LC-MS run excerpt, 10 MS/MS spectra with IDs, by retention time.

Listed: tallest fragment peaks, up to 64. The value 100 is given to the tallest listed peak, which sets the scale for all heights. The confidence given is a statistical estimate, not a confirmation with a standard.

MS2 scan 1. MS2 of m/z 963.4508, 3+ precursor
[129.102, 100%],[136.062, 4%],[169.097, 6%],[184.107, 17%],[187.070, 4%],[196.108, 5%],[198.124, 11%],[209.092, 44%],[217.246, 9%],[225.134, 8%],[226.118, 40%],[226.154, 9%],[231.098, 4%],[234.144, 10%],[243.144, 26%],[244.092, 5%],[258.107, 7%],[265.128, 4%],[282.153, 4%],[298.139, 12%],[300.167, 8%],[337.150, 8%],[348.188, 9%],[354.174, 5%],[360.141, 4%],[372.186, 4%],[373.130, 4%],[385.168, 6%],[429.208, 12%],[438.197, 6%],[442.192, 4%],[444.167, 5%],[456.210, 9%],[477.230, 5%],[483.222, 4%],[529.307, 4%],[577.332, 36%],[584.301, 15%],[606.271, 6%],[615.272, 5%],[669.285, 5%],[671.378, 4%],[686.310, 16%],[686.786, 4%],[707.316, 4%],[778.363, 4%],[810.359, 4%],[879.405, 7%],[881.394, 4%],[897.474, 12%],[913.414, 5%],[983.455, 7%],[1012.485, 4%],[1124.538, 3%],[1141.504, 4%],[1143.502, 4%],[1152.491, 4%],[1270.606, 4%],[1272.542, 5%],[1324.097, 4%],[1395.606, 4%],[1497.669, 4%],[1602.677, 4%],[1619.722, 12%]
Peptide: NKGEGEAPAESAKPKEDAAETATEENKS
Probability: 99%
Other contenders: none found
Calculated mass: 2887.3319 Da
Backbone bonds with an ion: 14 of 27
Annotation: 226.12 = b2-NH3+; 243.14 = b2+; 686.31 = b7+; 584.30 = internal PAESAK; 1619.72 = y15+; 298.14 = internal EAP; 429.21 = b4+; 234.14 = y2+; 348.19 = y3+; 456.21 = internal PAESA; 225.13 = b2-H2O+; 300.17 = b3+; 258.11 = internal GEA; 879.41 = y8+; 606.27 = y5+; 385.17 = internal PAES; 477.23 = y4+; 669.29 = b7-NH3+; 615.27 = b6+; 244.09 = internal GEG; 354.17 = internal ENK-H2O; 1141.50 = b12+; 372.19 = internal ENK; 778.36 = y7+; 483.22 = b10-H2O++; 282.15 = b3-H2O+; 707.32 = y6+; 360.14 = internal TEE

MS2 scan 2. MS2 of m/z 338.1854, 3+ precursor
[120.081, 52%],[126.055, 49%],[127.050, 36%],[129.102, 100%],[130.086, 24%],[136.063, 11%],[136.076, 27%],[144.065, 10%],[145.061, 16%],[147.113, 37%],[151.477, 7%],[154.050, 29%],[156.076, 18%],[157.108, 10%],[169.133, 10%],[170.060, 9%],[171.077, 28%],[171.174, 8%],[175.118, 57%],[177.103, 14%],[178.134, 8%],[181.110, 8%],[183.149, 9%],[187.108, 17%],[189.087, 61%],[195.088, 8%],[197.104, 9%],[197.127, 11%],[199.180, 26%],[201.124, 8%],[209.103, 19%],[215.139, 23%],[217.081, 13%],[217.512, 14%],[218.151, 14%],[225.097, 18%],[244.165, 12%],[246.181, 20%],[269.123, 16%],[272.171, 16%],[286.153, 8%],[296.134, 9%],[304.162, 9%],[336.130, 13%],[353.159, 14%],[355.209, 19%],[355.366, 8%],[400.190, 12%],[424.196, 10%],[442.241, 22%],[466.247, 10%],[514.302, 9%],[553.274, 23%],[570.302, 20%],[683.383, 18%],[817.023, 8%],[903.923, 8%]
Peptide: SEIIQSHAK
Probability: 99%
Other contenders: none found
Calculated mass: 1011.5349 Da
Backbone bonds with an ion: 7 of 8
Annotation: 129.10 = y1-H2O+; 189.09 = a2+; 147.11 = y1+; 130.09 = y1-NH3+; 553.27 = y5-NH3+; 442.24 = y4+; 570.30 = y5+; 355.21 = y3+; 683.38 = y6+; 218.15 = y2+; 353.16 = internal QSH; 217.08 = b2+; 424.20 = internal QSHA; 296.13 = internal SHA; 201.12 = y2-NH3+

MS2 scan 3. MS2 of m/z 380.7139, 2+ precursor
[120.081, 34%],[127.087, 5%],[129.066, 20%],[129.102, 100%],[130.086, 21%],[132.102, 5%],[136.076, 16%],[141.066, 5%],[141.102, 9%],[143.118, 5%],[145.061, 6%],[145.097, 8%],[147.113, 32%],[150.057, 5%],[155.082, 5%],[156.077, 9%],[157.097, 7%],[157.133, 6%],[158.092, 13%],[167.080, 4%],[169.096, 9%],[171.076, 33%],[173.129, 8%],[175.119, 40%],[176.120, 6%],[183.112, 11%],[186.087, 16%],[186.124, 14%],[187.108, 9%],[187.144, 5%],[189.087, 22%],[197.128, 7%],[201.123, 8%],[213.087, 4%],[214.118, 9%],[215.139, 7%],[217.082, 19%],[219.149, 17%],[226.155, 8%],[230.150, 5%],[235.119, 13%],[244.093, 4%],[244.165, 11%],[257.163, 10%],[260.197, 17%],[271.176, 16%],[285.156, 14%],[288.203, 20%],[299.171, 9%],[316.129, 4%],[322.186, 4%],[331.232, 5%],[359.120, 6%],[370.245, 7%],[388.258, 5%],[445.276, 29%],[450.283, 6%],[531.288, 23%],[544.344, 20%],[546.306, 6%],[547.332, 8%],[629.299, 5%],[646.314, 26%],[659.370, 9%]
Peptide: TDVGGALK
Probability: 99%
Other contenders: none found
Calculated mass: 759.4127 Da
Backbone bonds with an ion: 7 of 7
Annotation: 129.10 = y1-H2O+; 147.11 = y1+; 445.28 = y5+; 189.09 = a2+; 130.09 = y1-NH3+; 544.34 = y6+; 217.08 = b2+; 260.20 = y2+; 186.09 = internal GGA; 285.16 = internal VGGA; 659.37 = y7+; 299.17 = internal GGAL; 214.12 = internal VGG; 370.25 = y4-H2O+; 388.26 = y4+; 331.23 = y3+

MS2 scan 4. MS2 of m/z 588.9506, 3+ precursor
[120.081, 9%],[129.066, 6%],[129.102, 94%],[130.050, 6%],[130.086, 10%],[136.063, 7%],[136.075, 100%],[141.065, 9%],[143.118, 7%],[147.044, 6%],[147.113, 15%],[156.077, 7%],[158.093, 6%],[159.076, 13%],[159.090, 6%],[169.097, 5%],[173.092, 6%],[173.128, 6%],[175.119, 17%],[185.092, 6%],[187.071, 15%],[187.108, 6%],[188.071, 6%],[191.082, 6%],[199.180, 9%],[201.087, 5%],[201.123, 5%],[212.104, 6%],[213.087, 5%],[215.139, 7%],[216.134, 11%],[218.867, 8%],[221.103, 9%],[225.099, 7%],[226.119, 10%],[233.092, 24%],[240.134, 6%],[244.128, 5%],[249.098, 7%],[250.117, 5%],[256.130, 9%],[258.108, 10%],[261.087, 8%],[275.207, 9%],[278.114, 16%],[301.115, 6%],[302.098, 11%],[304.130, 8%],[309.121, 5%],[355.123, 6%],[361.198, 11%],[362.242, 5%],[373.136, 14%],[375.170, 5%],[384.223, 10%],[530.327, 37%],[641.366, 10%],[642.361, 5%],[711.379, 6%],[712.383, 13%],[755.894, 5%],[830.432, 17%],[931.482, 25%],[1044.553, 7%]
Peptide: YNADADALTGDQPASKK
Probability: 99%
Other contenders: none found
Calculated mass: 1763.8326 Da
Backbone bonds with an ion: 8 of 16
Annotation: 136.08 = immonium Y; 129.10 = y1-H2O+; 530.33 = y5+; 931.48 = y9+; 830.43 = y8+; 278.11 = b2+; 147.11 = y1+; 373.14 = internal ADAD; 302.10 = internal DAD; 258.11 = internal ADA; 384.22 = internal PASK; 641.37 = y6-NH3+; 130.09 = y1-NH3+; 275.21 = y2+; 256.13 = internal PAS; 261.09 = b2-NH3+; 1044.55 = y10+; 301.12 = internal NAD; 362.24 = y3+; 250.12 = a2+

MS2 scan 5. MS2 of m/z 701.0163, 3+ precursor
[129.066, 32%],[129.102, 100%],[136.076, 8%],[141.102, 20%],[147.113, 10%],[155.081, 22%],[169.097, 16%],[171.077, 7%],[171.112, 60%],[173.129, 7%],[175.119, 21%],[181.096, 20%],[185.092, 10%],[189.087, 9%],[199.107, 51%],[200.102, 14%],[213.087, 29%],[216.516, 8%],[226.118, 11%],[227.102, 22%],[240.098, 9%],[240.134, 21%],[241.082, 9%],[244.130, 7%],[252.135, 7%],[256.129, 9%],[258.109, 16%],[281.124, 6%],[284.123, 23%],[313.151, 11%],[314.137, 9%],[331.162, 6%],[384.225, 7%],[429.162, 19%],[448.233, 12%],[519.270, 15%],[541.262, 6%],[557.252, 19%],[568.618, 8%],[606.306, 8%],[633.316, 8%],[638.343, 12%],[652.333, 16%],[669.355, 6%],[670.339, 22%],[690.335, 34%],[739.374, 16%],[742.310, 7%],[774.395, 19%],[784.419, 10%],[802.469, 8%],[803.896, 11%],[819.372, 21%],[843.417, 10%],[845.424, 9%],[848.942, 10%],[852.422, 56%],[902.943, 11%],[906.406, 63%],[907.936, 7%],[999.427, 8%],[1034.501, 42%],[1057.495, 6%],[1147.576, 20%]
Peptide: AGAPTPESDKLKSEGNAAMAR
Probability: 99%
Other contenders: none found
Calculated mass: 2100.0270 Da
Backbone bonds with an ion: 16 of 20
Annotation: 906.41 = y9+; 852.42 = y16++; 1034.50 = y10+; 690.34 = y7+; 129.07 = b2+; 670.34 = internal PESDKL; 819.37 = y8+; 175.12 = y1+; 1147.58 = y11+; 557.25 = internal PESDK; 429.16 = internal PESD; 739.37 = y14++; 519.27 = y5+; 200.10 = b3+; 448.23 = y4+; 638.34 = y12++; 226.12 = internal GAP; 313.15 = internal SDK-H2O; 803.90 = y15++; 902.94 = y17++; 843.42 = y16-H2O++; 314.14 = internal PES; 633.32 = y6+; 331.16 = internal SDK

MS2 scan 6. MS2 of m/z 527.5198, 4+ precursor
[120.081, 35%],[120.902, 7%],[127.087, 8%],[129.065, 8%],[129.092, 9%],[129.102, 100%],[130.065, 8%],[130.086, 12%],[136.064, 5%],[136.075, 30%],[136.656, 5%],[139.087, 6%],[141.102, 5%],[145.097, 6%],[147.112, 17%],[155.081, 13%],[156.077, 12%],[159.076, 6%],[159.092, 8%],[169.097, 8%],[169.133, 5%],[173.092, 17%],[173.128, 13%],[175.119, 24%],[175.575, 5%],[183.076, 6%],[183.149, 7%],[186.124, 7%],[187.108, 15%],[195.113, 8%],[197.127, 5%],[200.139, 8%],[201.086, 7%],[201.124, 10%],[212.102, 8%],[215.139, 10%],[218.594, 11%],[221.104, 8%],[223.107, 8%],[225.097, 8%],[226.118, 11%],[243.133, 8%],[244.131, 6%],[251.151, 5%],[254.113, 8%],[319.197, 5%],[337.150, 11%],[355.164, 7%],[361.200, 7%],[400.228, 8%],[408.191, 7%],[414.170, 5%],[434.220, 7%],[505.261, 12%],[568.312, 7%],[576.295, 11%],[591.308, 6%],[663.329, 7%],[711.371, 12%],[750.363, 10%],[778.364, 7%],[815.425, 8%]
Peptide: EAATAAKEKASEAVSSAADTAK
Probability: 90%
Other contenders: none found
Calculated mass: 2106.0441 Da
Backbone bonds with an ion: 8 of 21
Annotation: 129.10 = y1-H2O+; 173.09 = a2+; 147.11 = y1+; 505.26 = y5+; 130.09 = y1-NH3+; 576.30 = y6+; 201.12 = y2-NH3+; 750.36 = y8+; 254.11 = b3-H2O+; 200.14 = y2-H2O+; 355.16 = b4-H2O+; 201.09 = b2+; 434.22 = y4+; 663.33 = y7+; 244.13 = a3+; 183.08 = b2-H2O+; 319.20 = y3+

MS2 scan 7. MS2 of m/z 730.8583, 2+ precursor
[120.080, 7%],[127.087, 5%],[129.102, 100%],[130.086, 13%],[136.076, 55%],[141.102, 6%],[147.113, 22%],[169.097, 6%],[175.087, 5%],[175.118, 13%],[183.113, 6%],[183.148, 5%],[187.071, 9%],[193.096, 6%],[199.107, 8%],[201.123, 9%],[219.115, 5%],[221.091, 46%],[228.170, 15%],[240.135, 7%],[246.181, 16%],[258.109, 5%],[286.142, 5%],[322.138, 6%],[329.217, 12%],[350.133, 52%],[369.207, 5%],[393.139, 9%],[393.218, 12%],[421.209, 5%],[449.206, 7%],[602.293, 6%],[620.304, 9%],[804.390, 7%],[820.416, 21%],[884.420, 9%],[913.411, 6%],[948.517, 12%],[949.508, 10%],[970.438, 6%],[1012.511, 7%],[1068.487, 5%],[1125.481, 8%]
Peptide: YGEVKNDYVM[Oxidation]VK
Probability: 99%
Other contenders: none found
Calculated mass: 1459.7017 Da
Backbone bonds with an ion: 7 of 11
Annotation: 129.10 = y1-H2O+; 136.08 = immonium Y; 350.13 = b3+; 221.09 = b2+; 147.11 = y1+; 820.42 = y7-CH4SO+; 246.18 = y2+; 228.17 = y2-H2O+; 130.09 = y1-NH3+; 948.52 = y8-CH4SO+; 329.22 = y3-CH4SO+; 393.22 = y3+; 393.14 = internal NDY; 187.07 = internal GE; 884.42 = y7+; 1012.51 = y8+; 449.21 = b4+; 322.14 = a3+; 193.10 = a2+; 286.14 = internal GEV; 1068.49 = b9+; 421.21 = a4+

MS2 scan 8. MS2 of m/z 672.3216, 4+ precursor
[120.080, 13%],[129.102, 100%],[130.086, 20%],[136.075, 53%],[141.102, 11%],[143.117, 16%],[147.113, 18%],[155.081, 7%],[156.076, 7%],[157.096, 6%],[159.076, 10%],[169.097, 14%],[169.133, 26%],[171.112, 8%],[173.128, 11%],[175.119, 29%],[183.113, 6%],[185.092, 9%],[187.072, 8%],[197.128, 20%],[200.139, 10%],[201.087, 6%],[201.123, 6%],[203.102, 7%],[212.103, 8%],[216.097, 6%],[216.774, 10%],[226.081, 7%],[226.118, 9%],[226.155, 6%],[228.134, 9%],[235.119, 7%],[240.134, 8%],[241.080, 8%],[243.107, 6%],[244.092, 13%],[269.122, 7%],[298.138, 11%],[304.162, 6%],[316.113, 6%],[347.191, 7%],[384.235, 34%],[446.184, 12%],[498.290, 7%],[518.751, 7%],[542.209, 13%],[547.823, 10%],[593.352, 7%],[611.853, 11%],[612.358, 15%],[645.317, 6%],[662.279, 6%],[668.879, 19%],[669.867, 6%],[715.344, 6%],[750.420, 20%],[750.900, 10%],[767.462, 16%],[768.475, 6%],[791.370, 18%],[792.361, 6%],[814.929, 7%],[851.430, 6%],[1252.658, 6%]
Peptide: TTNEPAEEDAEYNGAVVEPPNKRR
Probability: 90%
Other contenders: none found
Calculated mass: 2685.2631 Da
Backbone bonds with an ion: 11 of 23
Annotation: 136.08 = immonium Y; 384.24 = y6++; 175.12 = y1+; 750.42 = y13++; 668.88 = y12++; 767.46 = y6+; 612.36 = y11++ 13C; 542.21 = internal PAEED; 446.18 = b4+; 611.85 = y11++; 298.14 = internal EPA; 547.82 = y9++; 228.13 = internal GAV; 185.09 = b2-H2O+; 593.35 = internal PPNKR; 498.29 = y8++; 814.93 = y14++; 203.10 = b2+; 715.34 = y19+++; 243.11 = internal NGA; 316.11 = internal EDA

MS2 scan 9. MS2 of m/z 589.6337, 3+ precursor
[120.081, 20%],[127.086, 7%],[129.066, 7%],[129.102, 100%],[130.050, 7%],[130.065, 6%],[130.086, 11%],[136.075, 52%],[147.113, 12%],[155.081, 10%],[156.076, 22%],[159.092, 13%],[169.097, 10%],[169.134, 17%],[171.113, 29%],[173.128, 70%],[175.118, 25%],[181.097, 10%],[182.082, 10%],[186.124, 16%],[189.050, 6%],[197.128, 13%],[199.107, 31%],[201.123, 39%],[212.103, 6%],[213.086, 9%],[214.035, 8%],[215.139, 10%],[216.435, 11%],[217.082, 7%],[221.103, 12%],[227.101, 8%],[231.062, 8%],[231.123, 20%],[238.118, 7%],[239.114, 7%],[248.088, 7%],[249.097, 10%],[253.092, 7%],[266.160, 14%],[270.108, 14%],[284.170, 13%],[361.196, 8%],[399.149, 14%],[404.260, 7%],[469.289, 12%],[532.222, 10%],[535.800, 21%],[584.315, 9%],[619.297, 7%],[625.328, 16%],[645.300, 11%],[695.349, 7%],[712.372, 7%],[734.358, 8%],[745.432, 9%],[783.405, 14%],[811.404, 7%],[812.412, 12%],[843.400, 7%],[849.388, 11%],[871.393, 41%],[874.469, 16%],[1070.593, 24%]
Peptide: MDERIPEIAQDGKHK
Probability: 90%
Other contenders: none found
Calculated mass: 1765.8781 Da
Backbone bonds with an ion: 9 of 14
Annotation: 129.10 = y1-H2O+; 871.39 = b7+; 266.16 = y2-H2O+; 783.41 = y7+; 284.17 = y2+; 147.11 = y1+; 469.29 = y4+; 645.30 = b5+; 130.09 = y1-NH3+; 532.22 = b4+; 584.32 = y5+; 843.40 = a7+; 712.37 = y6+; 695.35 = y6-NH3+

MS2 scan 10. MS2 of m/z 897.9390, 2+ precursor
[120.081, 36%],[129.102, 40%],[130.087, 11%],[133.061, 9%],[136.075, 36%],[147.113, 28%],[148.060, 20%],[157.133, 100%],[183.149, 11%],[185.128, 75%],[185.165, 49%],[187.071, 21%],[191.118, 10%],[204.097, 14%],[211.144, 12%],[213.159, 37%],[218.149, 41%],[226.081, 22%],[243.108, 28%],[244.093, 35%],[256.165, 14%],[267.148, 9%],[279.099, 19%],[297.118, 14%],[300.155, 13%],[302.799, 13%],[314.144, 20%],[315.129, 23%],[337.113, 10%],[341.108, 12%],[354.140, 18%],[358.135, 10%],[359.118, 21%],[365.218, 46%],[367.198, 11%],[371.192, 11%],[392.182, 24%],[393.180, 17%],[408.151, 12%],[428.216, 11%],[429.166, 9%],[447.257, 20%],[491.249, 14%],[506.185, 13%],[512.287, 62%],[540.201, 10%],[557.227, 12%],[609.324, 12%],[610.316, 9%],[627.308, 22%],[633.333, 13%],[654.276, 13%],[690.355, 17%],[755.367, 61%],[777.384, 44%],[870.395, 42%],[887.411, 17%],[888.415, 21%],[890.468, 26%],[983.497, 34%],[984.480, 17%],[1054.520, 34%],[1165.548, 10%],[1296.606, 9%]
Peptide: AIADQNQALDGADFFAK
Probability: 99%
Other contenders: none found
Calculated mass: 1793.8584 Da
Backbone bonds with an ion: 12 of 16
Annotation: 157.13 = a2+; 185.13 = b2+; 512.29 = y4+; 755.37 = y7+; 365.22 = y3+; 870.40 = y8+; 218.15 = y2+; 129.10 = y1-H2O+; 120.08 = immonium F; 244.09 = internal DQ; 1054.52 = y10+; 147.11 = y1+; 243.11 = internal QN; 315.13 = internal ADQ; 627.31 = y5+; 359.12 = internal DGAD; 187.07 = internal AD; 314.14 = internal NQA; 256.17 = b3+; 300.16 = internal IAD; 130.09 = y1-NH3+; 428.22 = internal IADQ; 371.19 = b4+; 1165.55 = y11-NH3+; 358.14 = internal DQN; 1296.61 = y12+

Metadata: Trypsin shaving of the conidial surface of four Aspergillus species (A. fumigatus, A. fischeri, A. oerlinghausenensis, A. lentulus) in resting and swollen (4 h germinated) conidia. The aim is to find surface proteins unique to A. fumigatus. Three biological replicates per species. The peptides result from digestion with trypsin. MS used: Q Exactive HF.